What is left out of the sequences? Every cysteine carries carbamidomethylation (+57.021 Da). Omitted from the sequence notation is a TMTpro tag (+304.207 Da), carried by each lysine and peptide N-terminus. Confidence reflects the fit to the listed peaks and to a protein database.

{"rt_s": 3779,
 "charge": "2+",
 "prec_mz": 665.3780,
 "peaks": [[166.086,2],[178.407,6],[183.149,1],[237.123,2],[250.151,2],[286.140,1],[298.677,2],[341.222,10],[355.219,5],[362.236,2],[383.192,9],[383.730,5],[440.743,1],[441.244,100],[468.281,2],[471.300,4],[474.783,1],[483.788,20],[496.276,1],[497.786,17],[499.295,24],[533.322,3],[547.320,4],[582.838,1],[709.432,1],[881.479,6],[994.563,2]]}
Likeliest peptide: GHPLGDIVAF [99%]
Mods: only the fixed ones | Formula: C56[13C]7H97N13[15N]2O16 | Calculated mass: 1328.7413 Da | Intensity explained: 77% | Bond coverage: 8 of 9 | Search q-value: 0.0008 | Observed mass: 1328.741 Da | Specificity: one end was not made by the enzyme
Matched peaks:
166.086	y(1)
237.123	y(2)
286.140	internal LGD
362.236	b(1)
383.192	internal PLGD
383.730	b(5)^2
441.244	b(6)^2
471.300	a(2)
496.276	internal PLGDI
497.786	b(7)^2
499.295	b(2)
547.320	b(8)^2
582.838	b(9)^2
709.432	b(4)
881.479	b(6)
994.563	b(7)

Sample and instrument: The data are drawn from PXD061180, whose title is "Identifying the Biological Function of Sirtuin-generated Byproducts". Species: Homo sapiens. Sample details: strain: HCT116; material: cell lysate; extract: soluble fraction after 48-58 °C heat gradient; multiplexed treatments: water control, O-acetyl-ADP-ribose, ADP-ribose, nicotinamide, NAD, AMP (1 mM each). Peptides were generated by digestion with trypsin. Run on Orbitrap Fusion Lumos, fragmented with HCD.